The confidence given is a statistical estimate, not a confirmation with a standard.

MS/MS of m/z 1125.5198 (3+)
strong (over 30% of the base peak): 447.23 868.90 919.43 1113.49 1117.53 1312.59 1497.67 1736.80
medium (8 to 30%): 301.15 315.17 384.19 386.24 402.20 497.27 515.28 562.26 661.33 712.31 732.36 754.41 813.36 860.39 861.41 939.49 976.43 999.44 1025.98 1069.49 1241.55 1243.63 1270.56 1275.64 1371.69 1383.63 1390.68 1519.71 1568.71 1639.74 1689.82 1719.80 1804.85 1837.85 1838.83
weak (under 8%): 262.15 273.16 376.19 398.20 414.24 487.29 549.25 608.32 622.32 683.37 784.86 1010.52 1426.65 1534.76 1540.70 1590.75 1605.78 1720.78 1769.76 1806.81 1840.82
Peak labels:
* 549.25 = y5
* 712.31 = y6
* 813.36 = y7
* 999.44 = y8
* 1270.56 = y11
* 1426.65 = y13
* 1540.70 = y14
* 1769.76 = y16
* 1243.63 = b12
* 622.32 = b12^2
* 1371.69 = b13
* 1534.76 = b14
Peptide call: AVD[Dehydrated]AETAEKAFKQYANDNGVDGVWTYDDATK
Est. probability: 0.10
Competing matches: AVDAE[Dehydrated]TAEKAFKQYANDNGVDGVWTYDDATK - 0.05; AVDAETAE[Dehydrated]KAFKQYANDNGVDGVWTYDDATK - 0.05; AVDAET[Dehydrated]AEKAFKQYANDNGVDGVWTYDDATK - 0.05
The site of the modification is ambiguous.

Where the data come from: Taxonomy: Plasmodium falciparum 3D7. Sample conditions: strain: 3D7. Protease for the digest: trypsin. For these measurements the instrument was Q Exactive HF-X and fragmentation was done by HCD.